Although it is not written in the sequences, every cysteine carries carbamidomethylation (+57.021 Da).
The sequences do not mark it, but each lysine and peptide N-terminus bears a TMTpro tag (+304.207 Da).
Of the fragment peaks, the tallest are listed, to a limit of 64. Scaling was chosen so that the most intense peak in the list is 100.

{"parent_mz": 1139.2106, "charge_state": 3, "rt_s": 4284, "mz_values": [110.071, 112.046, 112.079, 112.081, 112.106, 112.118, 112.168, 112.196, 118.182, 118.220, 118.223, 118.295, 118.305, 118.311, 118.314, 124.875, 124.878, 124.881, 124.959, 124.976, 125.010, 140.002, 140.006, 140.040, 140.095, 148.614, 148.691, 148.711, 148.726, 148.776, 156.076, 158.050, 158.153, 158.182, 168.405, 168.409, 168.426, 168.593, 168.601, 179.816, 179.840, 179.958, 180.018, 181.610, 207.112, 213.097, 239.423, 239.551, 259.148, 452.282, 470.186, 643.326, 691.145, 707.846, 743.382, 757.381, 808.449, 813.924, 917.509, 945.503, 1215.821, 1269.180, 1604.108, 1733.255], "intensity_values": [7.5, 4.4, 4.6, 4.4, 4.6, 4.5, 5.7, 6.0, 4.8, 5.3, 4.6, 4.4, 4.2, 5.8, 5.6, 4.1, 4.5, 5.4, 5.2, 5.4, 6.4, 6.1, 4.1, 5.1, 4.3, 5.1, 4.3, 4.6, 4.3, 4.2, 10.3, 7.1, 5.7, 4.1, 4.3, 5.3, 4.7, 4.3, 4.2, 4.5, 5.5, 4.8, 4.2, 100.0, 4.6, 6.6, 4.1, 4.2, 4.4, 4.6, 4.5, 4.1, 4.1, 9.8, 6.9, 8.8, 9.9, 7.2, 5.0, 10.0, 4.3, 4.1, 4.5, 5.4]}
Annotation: y1 +H = 156.076 | y2 +G = 213.097 | b1 +F = 452.282 | b4 +LNE = 808.449 | b5 +H = 945.503 | b9++ = 643.326 | b10++ +E = 707.846 | b11++ +V = 757.381 | b12++ +L = 813.924 | a5 = 917.509 | immonium H = 110.071
Top candidate: FLNEHPGGEEVLLEQAGVDASESFEDVGH
Probability: 90%
Also possible: nothing close
Elemental formula: C143[13C]7H224N36[15N]2O53
Share of listed intensity explained: 19%
From protein: Cytochrome b5 type B (CYB5B, O43169)
Taxon: Homo sapiens
Observed mass: 3414.610 Da
Termini: one end was not made by the enzyme
Residues the ladder does not order: L2-E4, P6-E9, L13-V27

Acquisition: The biological source of the sample is Homo sapiens. Conditions of this sample: material: Merkel cell carcinoma cells. The protease here was trypsin. Spectra from Orbitrap Eclipse, fragmentation method HCD.